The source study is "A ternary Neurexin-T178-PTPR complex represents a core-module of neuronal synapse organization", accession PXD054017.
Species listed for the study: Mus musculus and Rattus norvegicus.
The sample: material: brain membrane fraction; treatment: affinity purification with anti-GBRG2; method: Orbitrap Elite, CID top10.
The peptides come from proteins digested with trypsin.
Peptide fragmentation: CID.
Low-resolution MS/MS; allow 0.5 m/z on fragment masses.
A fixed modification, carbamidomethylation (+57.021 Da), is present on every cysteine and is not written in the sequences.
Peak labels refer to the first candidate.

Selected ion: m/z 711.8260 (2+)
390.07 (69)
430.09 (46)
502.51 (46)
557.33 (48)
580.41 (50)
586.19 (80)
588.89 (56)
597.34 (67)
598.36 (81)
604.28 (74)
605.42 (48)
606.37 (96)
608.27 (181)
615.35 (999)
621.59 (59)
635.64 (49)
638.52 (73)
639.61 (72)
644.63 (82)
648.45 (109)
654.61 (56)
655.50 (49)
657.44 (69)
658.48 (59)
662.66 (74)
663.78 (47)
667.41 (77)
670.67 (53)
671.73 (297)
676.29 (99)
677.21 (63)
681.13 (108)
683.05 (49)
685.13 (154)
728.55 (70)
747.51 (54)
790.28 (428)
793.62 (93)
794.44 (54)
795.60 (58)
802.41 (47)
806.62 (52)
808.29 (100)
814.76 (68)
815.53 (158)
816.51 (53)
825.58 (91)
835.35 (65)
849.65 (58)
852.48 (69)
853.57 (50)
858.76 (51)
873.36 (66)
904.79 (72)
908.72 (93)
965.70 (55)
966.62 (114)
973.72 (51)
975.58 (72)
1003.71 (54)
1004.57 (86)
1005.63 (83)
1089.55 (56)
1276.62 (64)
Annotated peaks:
  615.35 y5+
  728.55 y6+ +L
  815.53 y7+ +S
  975.58 y8+ +C
  1089.55 y9+ +N
  608.27 b5+
  808.29 b7+ +SL
  1276.62 b11+
  597.34 y5-H2O+
  598.36 y5-NH3+
  430.09 b4-H2O+
  790.28 b7-H2O+
  816.51 y7+ M+1
Shortlist:
- (fo)-AFSNCSLPQGWK - 0.75
- AFS(fo)NCSLPQGWK - 0.10
- something else - 0.15